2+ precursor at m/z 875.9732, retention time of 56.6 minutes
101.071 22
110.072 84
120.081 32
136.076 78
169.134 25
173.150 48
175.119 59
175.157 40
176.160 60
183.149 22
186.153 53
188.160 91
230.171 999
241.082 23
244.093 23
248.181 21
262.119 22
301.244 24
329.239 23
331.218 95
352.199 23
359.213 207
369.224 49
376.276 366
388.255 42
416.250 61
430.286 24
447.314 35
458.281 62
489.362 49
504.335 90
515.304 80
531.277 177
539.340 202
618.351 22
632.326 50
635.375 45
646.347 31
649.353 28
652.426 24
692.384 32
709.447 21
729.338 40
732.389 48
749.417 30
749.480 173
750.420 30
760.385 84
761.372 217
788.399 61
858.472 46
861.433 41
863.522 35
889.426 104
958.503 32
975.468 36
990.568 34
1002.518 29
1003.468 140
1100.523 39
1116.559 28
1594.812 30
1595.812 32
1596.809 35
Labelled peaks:
y1 +K(+229.16)	376.276
y2 +A	447.314
y3 +G	504.335
y4 +M	635.375
y5 +N	749.417
y7 +LQ	990.568
b1 +(+229.16)-E	359.213
b2 +V	458.281
b3 +G	515.304
b4 +M	646.347
b5 +D	761.372
b7 +LQ	1002.518
b8 +N	1116.559
y4-NH3	618.351
y5-NH3	732.389
a1	331.218
a2	430.286
imm(Q)	101.071
tag ion	230.171
Matches:
1) (+229.16)-EVGMDLQNMGAK(+229.16)	90%
Chemical formula: C68[13C]8H129N17[15N]2O23S2
Mass error: +9.1 ppm
Explained intensity: 50%
Bonds covered: 10 of 11
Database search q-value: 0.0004
Species: Mus musculus
Precursor neutral mass: 1749.932 Da
Order not shown by the fragments: L6-Q7

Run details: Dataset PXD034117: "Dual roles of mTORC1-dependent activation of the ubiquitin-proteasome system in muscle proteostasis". The biological material was derived from Mus musculus. The sample: material: skeletal muscle. Proteolysis was carried out with trypsin. The experiment used Q Exactive HF as its mass spectrometer.